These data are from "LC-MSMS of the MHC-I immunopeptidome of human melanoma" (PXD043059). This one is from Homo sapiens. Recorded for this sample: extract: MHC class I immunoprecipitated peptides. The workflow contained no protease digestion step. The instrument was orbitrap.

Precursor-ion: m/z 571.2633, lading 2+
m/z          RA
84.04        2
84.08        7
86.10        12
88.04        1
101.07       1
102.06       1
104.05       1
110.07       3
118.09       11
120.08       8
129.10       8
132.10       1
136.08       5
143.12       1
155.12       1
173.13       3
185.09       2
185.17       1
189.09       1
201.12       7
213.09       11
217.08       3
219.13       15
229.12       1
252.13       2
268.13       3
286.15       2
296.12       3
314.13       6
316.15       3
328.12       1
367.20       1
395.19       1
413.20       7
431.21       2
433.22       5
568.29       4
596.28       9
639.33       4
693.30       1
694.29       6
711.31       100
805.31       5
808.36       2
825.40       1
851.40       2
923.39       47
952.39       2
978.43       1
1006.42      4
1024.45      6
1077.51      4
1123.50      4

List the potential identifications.
  REFYDPDTV, probability 99%

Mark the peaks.
immonium E-H2O at 84.04 | immonium D at 88.04 | immonium E at 102.06 | y1 at 118.09 | immonium F at 120.08 | immonium Y at 136.08 | internal DP-CO at 185.09 | internal DT-CO at 189.09 | y2-H2O at 201.12 | internal DP at 213.09 | internal DT at 217.08 | y2 at 219.13 | internal PDT-H2O at 296.12 | internal PDT at 314.13 | y3-H2O at 316.15 | internal DPD at 328.12 | y4-H2O at 413.20 | y4 at 431.21 | b3 at 433.22 | a4 at 568.29 | b4 at 596.28 | b5-H2O at 693.30 | b5-NH3 at 694.29 | b5 at 711.31 | b6 at 808.36 | b7 at 923.39 | b8-H2O at 1006.42 | b8 at 1024.45

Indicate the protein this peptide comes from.
Protein C-mannosyl-transferase DPY19L3 (DPY19L3, Q6ZPD9), residues 551 to 559.

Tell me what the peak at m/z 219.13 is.
The m/z 219.13 peak is y2, meaning the last 2 residues (TV), charge 1+.

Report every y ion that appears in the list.
y1, y2 and y4.

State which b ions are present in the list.
b3, b4, b5, b6, b7 and b8.